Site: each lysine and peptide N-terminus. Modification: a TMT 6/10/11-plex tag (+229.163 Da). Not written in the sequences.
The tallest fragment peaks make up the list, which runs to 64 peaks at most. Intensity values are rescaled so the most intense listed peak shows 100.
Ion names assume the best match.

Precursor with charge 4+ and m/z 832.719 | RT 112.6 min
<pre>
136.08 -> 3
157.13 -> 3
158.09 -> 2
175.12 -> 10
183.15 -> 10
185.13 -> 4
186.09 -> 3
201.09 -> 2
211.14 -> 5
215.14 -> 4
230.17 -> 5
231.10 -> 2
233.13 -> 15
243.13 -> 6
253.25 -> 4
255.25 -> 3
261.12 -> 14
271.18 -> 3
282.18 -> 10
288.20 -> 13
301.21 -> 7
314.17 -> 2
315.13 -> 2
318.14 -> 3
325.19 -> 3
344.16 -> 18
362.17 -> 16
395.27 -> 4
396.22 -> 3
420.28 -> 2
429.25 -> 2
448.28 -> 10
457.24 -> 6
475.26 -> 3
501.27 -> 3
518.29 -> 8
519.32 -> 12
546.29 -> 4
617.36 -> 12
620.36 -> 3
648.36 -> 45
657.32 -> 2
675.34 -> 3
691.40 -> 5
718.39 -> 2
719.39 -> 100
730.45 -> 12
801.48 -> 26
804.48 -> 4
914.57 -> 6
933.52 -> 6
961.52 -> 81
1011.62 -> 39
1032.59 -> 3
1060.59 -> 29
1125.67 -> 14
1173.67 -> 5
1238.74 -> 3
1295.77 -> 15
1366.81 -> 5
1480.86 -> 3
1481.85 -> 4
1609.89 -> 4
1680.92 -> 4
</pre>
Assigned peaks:
175.12	y1 +R
288.20	y2 +L
518.29	y4 +TE
617.36	y5 +V
730.45	y6 +I
801.48	y7 +A
914.57	y8 +I
1011.62	y9 +P
1125.67	y10 +N
1238.74	y11 +L
1295.77	y12 +G
1366.81	y13 +A
1480.86	y14 +N
1609.89	y15 +E
1680.92	y16 +A
301.21	b1 +A
448.28	b2 +F
519.32	b3 +A
648.36	b4 +E
719.39	b5 +A
961.52	b7 +LE
1060.59	b8 +V
1173.67	b9 +I
158.09	y1-NH3
271.18	y2-NH3
501.27	y4-NH3
420.28	a2
620.36	a4
691.40	a5
933.52	a7
1032.59	a8
157.13	internal AL-CO
183.15	internal IP-CO
185.13	internal AL
186.09	internal NA
201.09	internal AE
211.14	internal IP
215.14	internal TL
231.10	internal TE
233.13	internal PY-CO
243.13	internal LE
261.12	internal PY
282.18	internal PIA
314.17	internal EAL
315.13	internal AEN
325.19	internal LNP
344.16	internal PYT-H2O
362.17	internal PYT
395.27	internal PIAI
396.22	internal NPIA
475.26	internal IPYT
546.29	internal PYTLA
675.34	internal PYTLAE
136.08	imm Y
230.17	intact tag
1481.85	y14 iso1
Best candidate: AFAEALEVIPYTLAENAGLNPIAIVTELR (prob. 99%)
Mods: only the fixed ones
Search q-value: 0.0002
Protein match: T-complex protein 1 subunit delta (KIW84_070236, A0A9D4VFP7)

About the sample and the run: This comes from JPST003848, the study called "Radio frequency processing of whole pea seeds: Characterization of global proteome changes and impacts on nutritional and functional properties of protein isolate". The sample comes from Lathyrus oleraceus subsp. oleraceus. Experimental condition: material: seed protein isolate. Protein digestion was performed with trypsin. The spectra were recorded on Q Exactive.